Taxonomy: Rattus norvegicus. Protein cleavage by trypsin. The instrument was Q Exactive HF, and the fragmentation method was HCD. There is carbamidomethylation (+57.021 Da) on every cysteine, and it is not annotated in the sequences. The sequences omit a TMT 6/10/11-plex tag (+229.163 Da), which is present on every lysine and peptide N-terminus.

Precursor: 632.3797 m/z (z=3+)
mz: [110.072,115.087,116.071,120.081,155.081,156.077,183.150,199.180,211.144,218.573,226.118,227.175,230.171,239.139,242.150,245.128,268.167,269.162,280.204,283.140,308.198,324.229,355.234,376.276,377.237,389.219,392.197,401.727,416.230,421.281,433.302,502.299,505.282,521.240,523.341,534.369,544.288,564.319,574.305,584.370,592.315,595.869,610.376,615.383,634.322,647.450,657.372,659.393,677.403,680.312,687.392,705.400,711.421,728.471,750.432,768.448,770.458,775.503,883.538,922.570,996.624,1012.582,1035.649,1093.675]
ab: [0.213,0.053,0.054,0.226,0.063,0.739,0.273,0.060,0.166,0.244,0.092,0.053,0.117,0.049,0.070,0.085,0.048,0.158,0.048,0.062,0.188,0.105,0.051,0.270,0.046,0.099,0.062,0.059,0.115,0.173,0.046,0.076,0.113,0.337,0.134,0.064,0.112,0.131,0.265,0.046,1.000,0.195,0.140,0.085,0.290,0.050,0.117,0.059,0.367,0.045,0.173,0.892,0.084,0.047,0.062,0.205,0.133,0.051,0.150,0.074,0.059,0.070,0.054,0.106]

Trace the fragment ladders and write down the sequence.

The precursor ion at m/z 632.3797 carries charge 3+, so its neutral mass is 1894.117 Da.

Reading the y ions from the C-terminus, with water plus a proton (19.018) as the start:
y1 156.077: +137.059 = H
y2 269.162: +113.085 = L/I
y3 416.230: +147.068 = F
y4 544.288: +128.058 = Q
y5 657.372: +113.084 = L/I
y6 770.458: +113.086 = L/I
y7 883.538: +113.080 = L/I
y8 996.624: +113.086 = L/I
y9 1093.675: +97.051 = P
Delta mass, final y ion to intact peptide (MH+): 801.45 = an unassigned stretch

b ladder (N-terminus first), start = proton (1.007):
b 505.282: +504.275 = a gap, perhaps F + Q, or M(+15.99) + Q, after taking off the terminal +229.16
b 592.315: +87.033 = S
b 705.400: +113.085 = L/I
b 1012.582: +307.182 = an unassigned stretch

Joining the ladders at b 705.400 and y 1093.675: 97.06 = P

Partial sequence: [504.275 Da]SLPPLLLLQFLH. Leu and Ile weigh the same, so both are written L.

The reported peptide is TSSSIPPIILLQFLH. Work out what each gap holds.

504.275: (+229.16)-TSS, 504.275 by calculation
Peptide mass: 1894.113 Da (calculated).

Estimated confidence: 99%
Ions assigned:
592.315,b4
705.400,b5
156.077,y1
677.403,a5
183.150,internal IP-28
574.305,b4-18
120.081,immonium F
110.072,immonium H
595.869,y10(2+)
308.198,internal IPP
421.281,internal IPPI
687.392,b5-18
211.144,internal IP
269.162,y2
883.538,y7
770.458,y6
564.319,a4
230.171,tag ion
657.372,y5
416.230,y3
505.282,b3
544.288,y4
1093.675,y9
324.229,internal PII
389.219,internal LQF
242.150,internal LQ
1012.582,b8
534.369,internal PPIIL
199.180,internal II-28
996.624,y8
227.175,internal II
355.234,internal LLQ
647.450,internal PPIILL